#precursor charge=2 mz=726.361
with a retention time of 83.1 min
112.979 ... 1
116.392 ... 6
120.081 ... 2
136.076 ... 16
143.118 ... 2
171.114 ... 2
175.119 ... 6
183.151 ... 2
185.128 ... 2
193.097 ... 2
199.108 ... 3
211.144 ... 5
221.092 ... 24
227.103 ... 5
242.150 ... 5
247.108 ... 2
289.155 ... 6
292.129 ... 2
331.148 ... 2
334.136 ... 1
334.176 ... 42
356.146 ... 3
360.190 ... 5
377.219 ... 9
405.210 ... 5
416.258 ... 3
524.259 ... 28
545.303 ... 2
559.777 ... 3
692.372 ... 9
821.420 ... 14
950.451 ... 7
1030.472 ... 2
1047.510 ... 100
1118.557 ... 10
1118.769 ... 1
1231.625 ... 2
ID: YGLAPEEFEAAVR - 99%
Mods: none | Elemental formula: C66H98N16O21 | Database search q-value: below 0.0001 | Residues the ladder does not order: Y1-G2, A10-V12
Ion assignments:
* 175.12 = y1
* 416.26 = y4
* 545.30 = y5
* 692.37 = y6
* 821.42 = y7
* 950.45 = y8
* 1047.51 = y9
* 524.26 = y9^2
* 1118.56 = y10
* 559.78 = y10^2
* 1231.63 = y11
* 221.09 = b2
* 334.18 = b3
* 405.21 = b4
* 1030.47 = y9-NH3
* 193.10 = a2
* 377.22 = a4
* 143.12 = internal-GL-CO
* 171.11 = internal-GL
* 185.13 = internal-LA
* 199.11 = internal-PE-CO
* 227.10 = internal-PE
* 242.15 = internal-GLA
* 356.15 = internal-PEE
* 120.08 = F immonium
* 136.08 = Y immonium

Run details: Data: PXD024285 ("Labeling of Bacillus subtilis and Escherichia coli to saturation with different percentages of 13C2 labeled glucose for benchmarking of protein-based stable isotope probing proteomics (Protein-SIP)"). The study covers Escherichia coli and Bacillus subtilis subsp. subtilis 6051-HGW. Conditions of this sample: strain: ATCC 6051; material: cells; medium: Bacillus minimal medium with glucose; treatment: glucose-2-13C labeling; dose: 0% 13C2 glucose (natural abundance). Digestion of the proteins employed trypsin. The instrument was Q Exactive Plus, and the fragmentation method was HCD.